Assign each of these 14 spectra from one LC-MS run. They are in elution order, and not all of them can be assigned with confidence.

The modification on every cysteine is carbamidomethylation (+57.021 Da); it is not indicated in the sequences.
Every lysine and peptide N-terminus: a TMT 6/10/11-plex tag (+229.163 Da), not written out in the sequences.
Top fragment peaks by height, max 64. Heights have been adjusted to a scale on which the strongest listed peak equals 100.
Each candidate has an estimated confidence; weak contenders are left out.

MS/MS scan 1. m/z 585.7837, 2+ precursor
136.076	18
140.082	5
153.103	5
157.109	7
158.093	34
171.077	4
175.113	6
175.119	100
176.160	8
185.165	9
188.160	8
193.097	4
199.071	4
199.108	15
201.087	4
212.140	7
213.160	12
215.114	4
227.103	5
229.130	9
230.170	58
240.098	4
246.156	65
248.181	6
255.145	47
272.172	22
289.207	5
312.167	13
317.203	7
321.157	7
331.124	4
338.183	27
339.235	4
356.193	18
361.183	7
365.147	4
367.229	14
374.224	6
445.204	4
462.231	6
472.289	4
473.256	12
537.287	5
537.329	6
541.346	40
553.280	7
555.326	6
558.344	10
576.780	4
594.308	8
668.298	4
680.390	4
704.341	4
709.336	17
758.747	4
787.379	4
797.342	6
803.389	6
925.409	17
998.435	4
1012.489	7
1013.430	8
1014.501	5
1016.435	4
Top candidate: SGYGDTDAR
Certainty: confident
Ion assignments: 136.08 -> immonium Y, 157.11 -> y1-H2O, 158.09 -> y1-NH3, 175.12 -> y1, 229.13 -> y2-NH3, 230.17 -> tag ion, 246.16 -> y2, 289.21 -> a1, 317.20 -> b1, 361.18 -> y3, 374.22 -> b2, 445.20 -> y4-NH3, 462.23 -> y4, 537.29 -> b3, 576.78 -> parent-H2O^2, 594.31 -> b4, 709.34 -> b5, 797.34 -> y7, 925.41 -> b7

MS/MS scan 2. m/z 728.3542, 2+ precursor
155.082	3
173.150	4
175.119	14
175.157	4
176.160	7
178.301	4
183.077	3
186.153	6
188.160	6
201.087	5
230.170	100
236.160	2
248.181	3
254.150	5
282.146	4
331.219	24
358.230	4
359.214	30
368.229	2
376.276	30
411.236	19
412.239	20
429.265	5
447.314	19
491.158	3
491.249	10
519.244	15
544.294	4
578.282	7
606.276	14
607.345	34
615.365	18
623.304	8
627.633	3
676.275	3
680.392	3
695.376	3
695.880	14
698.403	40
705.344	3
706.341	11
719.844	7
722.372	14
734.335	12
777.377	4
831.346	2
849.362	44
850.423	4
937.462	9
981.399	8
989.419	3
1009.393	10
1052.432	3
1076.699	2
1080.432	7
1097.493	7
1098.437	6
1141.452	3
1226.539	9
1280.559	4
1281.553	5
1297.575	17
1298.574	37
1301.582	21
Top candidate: ECSQDCAK
Certainty: confident
Ion assignments: 230.17 -> tag ion, 331.22 -> a1, 359.21 -> b1, 376.28 -> y1, 447.31 -> y2, 491.16 -> internal CSQD, 491.25 -> a2, 519.24 -> b2, 578.28 -> a3, 606.28 -> b3, 607.35 -> y3, 705.34 -> y4-NH3, 706.34 -> a4, 719.84 -> parent-NH3^2, 722.37 -> y4, 734.34 -> b4, 831.35 -> b5-H2O, 849.36 -> b5, 850.42 -> y5, 937.46 -> y6, 981.40 -> a6, 1009.39 -> b6, 1052.43 -> a7, 1080.43 -> b7, 1097.49 -> y7

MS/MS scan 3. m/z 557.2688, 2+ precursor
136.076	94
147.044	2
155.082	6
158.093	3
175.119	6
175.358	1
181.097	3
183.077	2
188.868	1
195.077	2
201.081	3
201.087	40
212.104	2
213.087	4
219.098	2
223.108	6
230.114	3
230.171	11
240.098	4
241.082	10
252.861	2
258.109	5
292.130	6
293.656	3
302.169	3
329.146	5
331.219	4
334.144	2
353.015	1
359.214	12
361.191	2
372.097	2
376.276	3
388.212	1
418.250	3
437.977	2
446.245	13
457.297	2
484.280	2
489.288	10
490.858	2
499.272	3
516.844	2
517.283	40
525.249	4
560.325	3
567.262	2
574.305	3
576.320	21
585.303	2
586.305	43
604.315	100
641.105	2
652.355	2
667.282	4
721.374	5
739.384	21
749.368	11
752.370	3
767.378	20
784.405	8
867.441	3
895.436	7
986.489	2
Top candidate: ESASYQEA
Certainty: confident
Ion assignments: 136.08 -> immonium Y, 201.09 -> y2-H2O, 219.10 -> y2, 230.11 -> internal QE-CO, 230.17 -> tag ion, 240.10 -> internal QE-H2O, 258.11 -> internal QE, 292.13 -> internal YQ, 329.15 -> y3-H2O, 331.22 -> a1, 359.21 -> b1, 418.25 -> a2, 446.25 -> b2, 489.29 -> a3, 499.27 -> b3-H2O, 517.28 -> b3, 576.32 -> a4, 586.31 -> b4-H2O, 604.32 -> b4, 739.38 -> a5, 749.37 -> b5-H2O, 767.38 -> b5, 867.44 -> a6, 895.44 -> b6

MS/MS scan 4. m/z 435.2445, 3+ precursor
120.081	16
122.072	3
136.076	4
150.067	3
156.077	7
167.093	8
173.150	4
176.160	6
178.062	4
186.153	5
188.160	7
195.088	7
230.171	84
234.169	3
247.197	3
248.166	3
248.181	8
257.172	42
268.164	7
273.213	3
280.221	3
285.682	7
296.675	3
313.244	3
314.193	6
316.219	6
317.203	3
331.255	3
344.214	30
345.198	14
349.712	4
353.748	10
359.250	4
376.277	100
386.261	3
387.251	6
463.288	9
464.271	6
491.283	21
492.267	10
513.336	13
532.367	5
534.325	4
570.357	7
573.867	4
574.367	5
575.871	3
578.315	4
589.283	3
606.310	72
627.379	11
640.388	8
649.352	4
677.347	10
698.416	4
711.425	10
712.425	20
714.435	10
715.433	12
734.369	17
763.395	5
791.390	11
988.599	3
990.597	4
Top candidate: NFN[Deamidated]AGGHK
Certainty: likely
Competing matches: N[Deamidated]FNAGGHK (unlikely)
The peaks do not settle the modification site.
Ion assignments, assuming the first: 120.08 -> immonium F, 167.09 -> internal GH-CO, 195.09 -> internal GH, 230.17 -> tag ion, 257.17 -> y2^2, 285.68 -> y3^2, 314.19 -> y4^2, 316.22 -> a1, 344.21 -> b1, 349.71 -> y5^2, 359.25 -> y1-NH3, 376.28 -> y1, 463.29 -> a2, 491.28 -> b2, 513.34 -> y2, 570.36 -> y3, 578.32 -> a3, 589.28 -> b3-NH3, 606.31 -> b3, 627.38 -> y4, 649.35 -> a4, 677.35 -> b4, 698.42 -> y5, 734.37 -> b5, 763.40 -> a6, 791.39 -> b6

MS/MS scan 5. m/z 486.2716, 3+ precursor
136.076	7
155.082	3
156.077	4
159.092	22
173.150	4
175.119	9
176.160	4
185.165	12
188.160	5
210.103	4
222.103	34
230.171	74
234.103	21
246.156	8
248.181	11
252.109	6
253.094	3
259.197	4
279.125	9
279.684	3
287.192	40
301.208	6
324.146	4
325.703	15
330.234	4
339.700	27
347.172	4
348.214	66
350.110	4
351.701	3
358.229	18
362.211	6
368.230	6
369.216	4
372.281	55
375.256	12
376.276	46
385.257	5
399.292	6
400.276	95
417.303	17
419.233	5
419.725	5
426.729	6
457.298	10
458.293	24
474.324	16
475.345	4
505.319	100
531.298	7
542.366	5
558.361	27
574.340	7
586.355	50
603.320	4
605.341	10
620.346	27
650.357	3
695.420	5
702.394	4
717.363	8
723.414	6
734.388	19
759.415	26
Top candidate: GIWHNN[Deamidated]EK
Certainty: confident
Ion assignments: 159.09 -> immonium W, 230.17 -> tag ion, 252.11 -> internal HN, 259.20 -> a1, 287.19 -> b1, 324.15 -> internal WH, 362.21 -> b4^2, 372.28 -> a2, 376.28 -> y1, 400.28 -> b2, 419.23 -> b5^2, 505.32 -> y2, 558.36 -> a3, 586.36 -> b3, 603.32 -> y3-NH3, 620.35 -> y3, 695.42 -> a4, 717.36 -> y4-NH3, 723.41 -> b4, 734.39 -> y4

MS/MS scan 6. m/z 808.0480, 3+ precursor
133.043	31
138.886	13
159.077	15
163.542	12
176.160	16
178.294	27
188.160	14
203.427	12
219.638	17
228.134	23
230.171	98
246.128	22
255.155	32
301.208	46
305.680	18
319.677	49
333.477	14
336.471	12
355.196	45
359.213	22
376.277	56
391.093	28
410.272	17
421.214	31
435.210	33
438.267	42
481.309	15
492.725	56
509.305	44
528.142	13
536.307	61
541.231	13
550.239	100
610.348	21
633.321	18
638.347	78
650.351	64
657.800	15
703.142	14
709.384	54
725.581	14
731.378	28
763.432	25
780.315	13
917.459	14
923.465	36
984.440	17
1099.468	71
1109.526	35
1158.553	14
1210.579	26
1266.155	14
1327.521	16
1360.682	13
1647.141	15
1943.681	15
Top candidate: AHAEACDDITGECLNCK
Certainty: confident
Ion assignments: 133.04 -> immonium C(cam), 159.08 -> internal TG, 219.64 -> b2^2, 228.13 -> internal LN, 230.17 -> tag ion, 255.16 -> b3^2, 301.21 -> b1, 319.68 -> b4^2, 355.20 -> b5^2, 376.28 -> y1, 391.09 -> internal CDD, 410.27 -> a2, 435.21 -> b6^2, 438.27 -> b2, 481.31 -> a3, 492.73 -> b7^2, 509.31 -> b3, 536.31 -> y2, 541.23 -> b8-H2O^2, 550.24 -> b8^2, 610.35 -> a4, 633.32 -> y3-NH3, 638.35 -> b4, 650.35 -> y3, 709.38 -> b5, 763.43 -> y4, 923.47 -> y5, 984.44 -> b7, 1099.47 -> b8, 1109.53 -> y7, 1210.58 -> y8

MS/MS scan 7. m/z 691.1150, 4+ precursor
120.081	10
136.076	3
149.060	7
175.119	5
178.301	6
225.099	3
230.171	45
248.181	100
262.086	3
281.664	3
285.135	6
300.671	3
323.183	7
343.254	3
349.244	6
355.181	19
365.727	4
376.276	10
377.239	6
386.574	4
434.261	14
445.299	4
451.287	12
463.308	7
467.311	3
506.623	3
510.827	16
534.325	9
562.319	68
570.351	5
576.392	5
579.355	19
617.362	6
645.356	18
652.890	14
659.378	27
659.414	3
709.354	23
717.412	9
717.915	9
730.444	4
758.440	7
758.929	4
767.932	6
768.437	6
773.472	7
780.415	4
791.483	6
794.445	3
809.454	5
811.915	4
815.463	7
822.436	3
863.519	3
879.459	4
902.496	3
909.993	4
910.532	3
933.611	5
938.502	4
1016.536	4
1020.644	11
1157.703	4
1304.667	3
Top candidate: FGQM[Oxidation]LGSNMTEFHSQISKSR at M+2
Certainty: possible
Ion assignments: 120.08 -> immonium F, 175.12 -> y1, 230.17 -> tag ion, 349.24 -> a1, 377.24 -> b1, 434.26 -> b2, 534.33 -> a3, 562.32 -> b3, 645.36 -> b4-CH4SO, 709.35 -> b4, 758.44 -> b5-CH4SO, 794.45 -> a5, 815.46 -> b6-CH4SO, 822.44 -> b5, 879.46 -> b6, 902.50 -> b7-CH4SO, 1016.54 -> b8-CH4SO

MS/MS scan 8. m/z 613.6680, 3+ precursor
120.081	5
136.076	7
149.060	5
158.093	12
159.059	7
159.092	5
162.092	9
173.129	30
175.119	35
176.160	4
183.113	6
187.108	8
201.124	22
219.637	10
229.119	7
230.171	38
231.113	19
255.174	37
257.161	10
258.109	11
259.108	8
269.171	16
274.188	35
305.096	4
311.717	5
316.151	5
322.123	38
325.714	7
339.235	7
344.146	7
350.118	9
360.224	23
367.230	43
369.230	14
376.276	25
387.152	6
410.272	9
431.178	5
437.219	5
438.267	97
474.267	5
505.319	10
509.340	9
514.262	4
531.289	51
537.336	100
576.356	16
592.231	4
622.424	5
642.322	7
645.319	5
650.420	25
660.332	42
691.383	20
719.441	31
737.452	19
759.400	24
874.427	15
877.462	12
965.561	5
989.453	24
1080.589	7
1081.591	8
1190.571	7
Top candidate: HAVISIDDVEGAEVR
Certainty: confident
Ion assignments: 158.09 -> y1-NH3, 173.13 -> internal IS-CO, 175.12 -> y1, 183.11 -> internal IS-H2O, 201.12 -> internal IS, 219.64 -> b2^2, 229.12 -> internal ID, 230.17 -> tag ion, 257.16 -> y2-NH3, 258.11 -> internal EGA, 269.17 -> b3^2, 274.19 -> y2, 316.15 -> internal SID, 325.71 -> b4^2, 339.24 -> a1, 344.15 -> internal IDD, 360.22 -> b5-H2O^2, 367.23 -> b1, 369.23 -> b5^2, 387.15 -> internal EGAE, 410.27 -> a2, 431.18 -> internal SIDD, 438.27 -> b2, 474.27 -> y4, 509.34 -> a3, 514.26 -> y5-NH3, 531.29 -> y5, 537.34 -> b3, 622.42 -> a4, 642.32 -> y6-H2O, 650.42 -> b4, 660.33 -> y6, 719.44 -> b5-H2O, 737.45 -> b5, 759.40 -> y7, 874.43 -> y8, 965.56 -> b7, 989.45 -> y9, 1080.59 -> b8, 1081.59 -> b8 iso1

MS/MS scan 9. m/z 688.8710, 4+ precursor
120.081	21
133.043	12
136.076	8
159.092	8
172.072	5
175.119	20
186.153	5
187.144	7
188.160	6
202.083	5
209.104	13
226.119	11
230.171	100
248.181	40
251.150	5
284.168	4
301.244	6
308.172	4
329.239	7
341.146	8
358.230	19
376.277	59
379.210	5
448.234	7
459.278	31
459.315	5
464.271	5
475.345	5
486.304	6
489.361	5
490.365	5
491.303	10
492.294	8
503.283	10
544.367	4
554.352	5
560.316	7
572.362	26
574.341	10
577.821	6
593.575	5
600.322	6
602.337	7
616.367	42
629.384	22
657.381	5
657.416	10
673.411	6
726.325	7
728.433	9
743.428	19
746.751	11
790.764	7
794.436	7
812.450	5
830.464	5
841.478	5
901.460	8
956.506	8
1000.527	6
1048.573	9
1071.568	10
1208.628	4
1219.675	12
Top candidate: QTIGNSCGTIGLIHAVANNQ[Ammonia-loss]DK
Certainty: unlikely
Competing matches: QTIGNSCGTIGLIHAVANN[Ammonia-loss]QDK (unlikely); QTIGNSCGTIGLIHAVAN[Ammonia-loss]NQDK (unlikely)
The peaks do not settle the modification site.
Ion assignments, assuming the first: 133.04 -> immonium C(cam), 230.17 -> tag ion, 308.17 -> internal HAV, 358.23 -> b1, 376.28 -> y1, 379.21 -> internal HAVA, 459.28 -> b2, 491.30 -> y2, 544.37 -> a3, 554.35 -> b3-H2O, 572.36 -> b3, 602.34 -> y3, 629.38 -> b4, 743.43 -> b5, 794.44 -> y13-NH3^2, 812.45 -> b6-H2O, 830.46 -> b6, 901.46 -> y6, 1000.53 -> y7, 1071.57 -> y8, 1208.63 -> y9

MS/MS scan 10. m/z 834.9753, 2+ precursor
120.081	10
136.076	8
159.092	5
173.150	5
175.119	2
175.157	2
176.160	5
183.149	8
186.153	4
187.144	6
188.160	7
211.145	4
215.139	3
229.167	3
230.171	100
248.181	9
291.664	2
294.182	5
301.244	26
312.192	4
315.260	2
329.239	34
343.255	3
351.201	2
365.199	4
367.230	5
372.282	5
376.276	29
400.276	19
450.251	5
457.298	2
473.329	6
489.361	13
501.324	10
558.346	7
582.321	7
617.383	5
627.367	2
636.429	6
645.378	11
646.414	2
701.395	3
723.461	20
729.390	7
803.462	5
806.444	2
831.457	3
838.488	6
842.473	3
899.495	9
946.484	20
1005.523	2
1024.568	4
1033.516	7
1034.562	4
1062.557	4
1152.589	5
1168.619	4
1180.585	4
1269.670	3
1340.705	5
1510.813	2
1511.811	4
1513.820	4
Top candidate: VATGSWDSFLK
Certainty: confident
Ion assignments: 120.08 -> immonium F, 159.09 -> immonium W, 230.17 -> tag ion, 301.24 -> a1, 329.24 -> b1, 372.28 -> a2, 376.28 -> y1, 400.28 -> b2, 473.33 -> a3, 489.36 -> y2, 501.32 -> b3, 558.35 -> b4, 617.38 -> a5, 627.37 -> b5-H2O, 636.43 -> y3, 645.38 -> b5, 723.46 -> y4, 803.46 -> a6, 831.46 -> b6, 838.49 -> y5, 946.48 -> b7, 1005.52 -> a8, 1024.57 -> y6, 1033.52 -> b8, 1152.59 -> a9, 1168.62 -> y8, 1180.59 -> b9, 1269.67 -> y9, 1340.71 -> y10

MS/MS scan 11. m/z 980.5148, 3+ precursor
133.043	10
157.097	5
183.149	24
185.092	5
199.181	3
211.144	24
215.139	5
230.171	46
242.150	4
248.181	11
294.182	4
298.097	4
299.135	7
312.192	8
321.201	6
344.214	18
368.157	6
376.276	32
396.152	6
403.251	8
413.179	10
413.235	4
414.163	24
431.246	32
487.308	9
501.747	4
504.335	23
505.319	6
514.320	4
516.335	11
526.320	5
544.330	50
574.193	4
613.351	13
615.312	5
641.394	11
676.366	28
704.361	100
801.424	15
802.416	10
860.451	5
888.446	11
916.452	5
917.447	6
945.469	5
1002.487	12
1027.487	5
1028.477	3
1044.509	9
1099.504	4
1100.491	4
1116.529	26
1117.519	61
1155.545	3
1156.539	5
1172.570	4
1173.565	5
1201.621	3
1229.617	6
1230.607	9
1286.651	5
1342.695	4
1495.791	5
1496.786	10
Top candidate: NSLCPSGGNILTPLLQQDCHQK at M+1
Certainty: possible
Competing matches: NSLCPSGGNILTPLLQ[Deamidated]QDCHQK (unlikely); NSLCPSGGN[Deamidated]ILTPLLQQDCHQK (unlikely)
Ion assignments, assuming the first: 133.04 -> immonium C(cam), 157.10 -> internal PS-CO, 183.15 -> internal PL-CO, 185.09 -> internal PS, 211.14 -> internal PL, 215.14 -> internal LT, 230.17 -> tag ion, 242.15 -> internal LQ, 294.18 -> internal LTP-H2O, 298.10 -> internal CH, 299.14 -> internal PSGG, 312.19 -> internal LTP, 321.20 -> y3^2, 344.21 -> b1, 376.28 -> y1, 403.25 -> a2, 413.18 -> internal PSGGN, 413.24 -> b2-H2O, 431.25 -> b2, 487.31 -> y2-NH3, 504.34 -> y2, 516.34 -> a3, 526.32 -> b3-H2O, 544.33 -> b3, 641.39 -> y3, 676.37 -> a4, 704.36 -> b4, 860.45 -> a6, 888.45 -> b6, 916.45 -> y5, 917.45 -> y5 iso1, 945.47 -> b7, 1002.49 -> b8, 1027.49 -> y6-NH3, 1044.51 -> y6, 1099.50 -> b9-NH3, 1116.53 -> b9, 1155.55 -> y7-NH3, 1156.54 -> y7-NH3 iso1, 1172.57 -> y7, 1173.57 -> y7 iso1, 1201.62 -> a10, 1229.62 -> b10, 1342.70 -> b11, 1495.79 -> y10, 1496.79 -> y10 iso1

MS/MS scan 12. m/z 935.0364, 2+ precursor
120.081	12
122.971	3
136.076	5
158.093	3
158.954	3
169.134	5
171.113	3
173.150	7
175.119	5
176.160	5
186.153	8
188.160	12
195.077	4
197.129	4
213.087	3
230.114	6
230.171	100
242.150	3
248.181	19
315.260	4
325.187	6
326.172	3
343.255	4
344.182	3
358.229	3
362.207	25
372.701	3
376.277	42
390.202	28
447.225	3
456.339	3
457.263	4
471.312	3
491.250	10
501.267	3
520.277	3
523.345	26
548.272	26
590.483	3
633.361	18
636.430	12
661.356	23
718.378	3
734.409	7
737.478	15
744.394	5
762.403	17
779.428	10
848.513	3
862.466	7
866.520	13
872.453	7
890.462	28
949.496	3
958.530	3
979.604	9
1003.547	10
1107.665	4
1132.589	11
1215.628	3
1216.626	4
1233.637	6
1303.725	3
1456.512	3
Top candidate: CTGLTQIETLFK
Certainty: confident
Ion assignments: 120.08 -> immonium F, 171.11 -> internal GL, 230.11 -> internal TQ, 230.17 -> tag ion, 242.15 -> internal QI, 326.17 -> internal IET-H2O, 344.18 -> internal IET, 362.21 -> a1, 376.28 -> y1, 390.20 -> b1, 491.25 -> b2, 520.28 -> a3, 523.35 -> y2, 548.27 -> b3, 633.36 -> a4, 636.43 -> y3, 661.36 -> b4, 734.41 -> a5, 737.48 -> y4, 744.39 -> b5-H2O, 762.40 -> b5, 848.51 -> y5-H2O, 862.47 -> a6, 866.52 -> y5, 872.45 -> b6-H2O, 890.46 -> b6, 979.60 -> y6, 1003.55 -> b7, 1107.67 -> y7, 1132.59 -> b8, 1215.63 -> b9-H2O, 1216.63 -> b9-H2O iso1, 1233.64 -> b9

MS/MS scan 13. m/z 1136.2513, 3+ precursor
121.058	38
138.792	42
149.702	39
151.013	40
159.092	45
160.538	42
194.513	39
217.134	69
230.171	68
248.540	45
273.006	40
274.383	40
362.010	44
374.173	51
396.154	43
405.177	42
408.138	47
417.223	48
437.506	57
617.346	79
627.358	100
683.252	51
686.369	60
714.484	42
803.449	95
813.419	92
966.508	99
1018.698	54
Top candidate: ASQTSVYLQEWDIPFEQVELGEPIGQGR at M+1
Certainty: possible
Ion assignments: 159.09 -> immonium W, 230.17 -> tag ion, 374.17 -> internal PFE, 405.18 -> internal FEQ, 417.22 -> y4, 617.35 -> b4, 627.36 -> y6, 686.37 -> b5-H2O, 803.45 -> b6, 813.42 -> y8, 966.51 -> b7

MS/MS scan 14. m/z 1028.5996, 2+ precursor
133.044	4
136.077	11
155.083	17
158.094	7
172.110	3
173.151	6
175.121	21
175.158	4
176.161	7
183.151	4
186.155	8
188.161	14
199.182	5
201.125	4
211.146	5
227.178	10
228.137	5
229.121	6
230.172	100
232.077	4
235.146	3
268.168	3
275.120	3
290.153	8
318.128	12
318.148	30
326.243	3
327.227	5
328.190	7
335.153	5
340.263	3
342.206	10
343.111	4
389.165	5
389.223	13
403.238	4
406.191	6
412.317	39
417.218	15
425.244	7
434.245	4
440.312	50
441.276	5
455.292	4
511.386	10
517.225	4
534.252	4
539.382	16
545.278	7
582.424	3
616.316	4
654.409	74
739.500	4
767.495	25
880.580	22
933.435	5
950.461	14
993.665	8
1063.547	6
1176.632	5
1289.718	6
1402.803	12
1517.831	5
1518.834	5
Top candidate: PLVDILILPGYVQACR
Certainty: confident
Ion assignments: 133.04 -> immonium C(cam), 136.08 -> immonium Y, 155.08 -> internal PG, 158.09 -> y1-NH3, 175.12 -> y1, 183.15 -> internal LP-CO, 199.18 -> internal IL-CO, 201.13 -> internal DI-CO, 211.15 -> internal LP, 227.18 -> internal IL, 228.14 -> internal VQ, 229.12 -> internal DI, 230.17 -> tag ion, 232.08 -> internal AC, 268.17 -> internal LPG, 318.13 -> y2-NH3, 318.15 -> internal PGY, 327.23 -> b1, 328.19 -> internal LVD, 335.15 -> y2, 340.26 -> internal ILI, 342.21 -> internal DIL, 389.17 -> y3-NH3, 406.19 -> y3, 412.32 -> a2, 417.22 -> internal PGYV, 440.31 -> b2, 441.28 -> internal LVDI, 455.29 -> internal DILI, 511.39 -> a3, 517.23 -> y4-NH3, 534.25 -> y4, 539.38 -> b3, 545.28 -> internal PGYVQ, 616.32 -> internal PGYVQA, 654.41 -> b4, 739.50 -> a5, 767.50 -> b5, 880.58 -> b6, 933.44 -> y8-NH3, 950.46 -> y8, 993.67 -> b7, 1063.55 -> y9, 1176.63 -> y10, 1289.72 -> y11, 1402.80 -> y12, 1517.83 -> y13, 1518.83 -> y13 iso1

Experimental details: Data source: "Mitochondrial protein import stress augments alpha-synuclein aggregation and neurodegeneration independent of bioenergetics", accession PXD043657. The sample was prepared from Mus musculus. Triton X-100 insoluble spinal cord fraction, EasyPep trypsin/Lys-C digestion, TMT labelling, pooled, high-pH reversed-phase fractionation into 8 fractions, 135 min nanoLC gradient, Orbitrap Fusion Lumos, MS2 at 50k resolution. The digest was prepared with trypsin. The peptides were measured on Orbitrap Fusion Lumos.